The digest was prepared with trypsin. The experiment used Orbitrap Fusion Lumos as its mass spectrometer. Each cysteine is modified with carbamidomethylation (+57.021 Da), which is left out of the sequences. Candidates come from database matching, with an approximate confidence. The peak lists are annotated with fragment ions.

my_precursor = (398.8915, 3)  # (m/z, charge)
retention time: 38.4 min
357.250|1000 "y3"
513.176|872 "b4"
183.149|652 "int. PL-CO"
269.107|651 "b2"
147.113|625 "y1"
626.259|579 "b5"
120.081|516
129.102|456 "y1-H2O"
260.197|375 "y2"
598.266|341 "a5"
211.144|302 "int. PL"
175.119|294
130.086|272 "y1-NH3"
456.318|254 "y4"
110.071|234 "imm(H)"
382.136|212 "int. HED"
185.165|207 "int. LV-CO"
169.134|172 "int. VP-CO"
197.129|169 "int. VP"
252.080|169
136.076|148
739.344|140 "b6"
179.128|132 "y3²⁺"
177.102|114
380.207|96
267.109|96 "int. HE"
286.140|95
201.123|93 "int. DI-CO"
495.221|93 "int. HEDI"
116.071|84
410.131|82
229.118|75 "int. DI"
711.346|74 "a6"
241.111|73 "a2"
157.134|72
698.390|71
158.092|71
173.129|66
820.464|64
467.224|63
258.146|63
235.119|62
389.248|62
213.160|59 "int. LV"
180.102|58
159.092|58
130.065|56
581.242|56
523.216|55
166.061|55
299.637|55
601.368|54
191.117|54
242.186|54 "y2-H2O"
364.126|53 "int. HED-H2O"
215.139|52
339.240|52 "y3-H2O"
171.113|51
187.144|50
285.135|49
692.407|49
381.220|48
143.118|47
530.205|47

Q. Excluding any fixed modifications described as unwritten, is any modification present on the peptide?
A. No modifications to list.

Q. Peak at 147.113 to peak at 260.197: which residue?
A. The distance between the peaks is 113.084, which fits the residue mass of leucine or isoleucine (L/I), 113.084.

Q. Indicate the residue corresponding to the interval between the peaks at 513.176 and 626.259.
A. A residue mass of 113.084, that of leucine or isoleucine (L/I), matches the observed gap of 113.083.

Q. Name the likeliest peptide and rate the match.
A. MHEDILVPLK
Certainty: 0.99

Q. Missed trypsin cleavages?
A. None were missed.

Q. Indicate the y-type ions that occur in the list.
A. y1, y2, y3 and y4.

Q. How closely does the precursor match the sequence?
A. With a calculated m/z of 398.8899, the error comes to +4.0 ppm.

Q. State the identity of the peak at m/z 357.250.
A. m/z 357.250 = y3; the last 3 residues (PLK), charge 1+.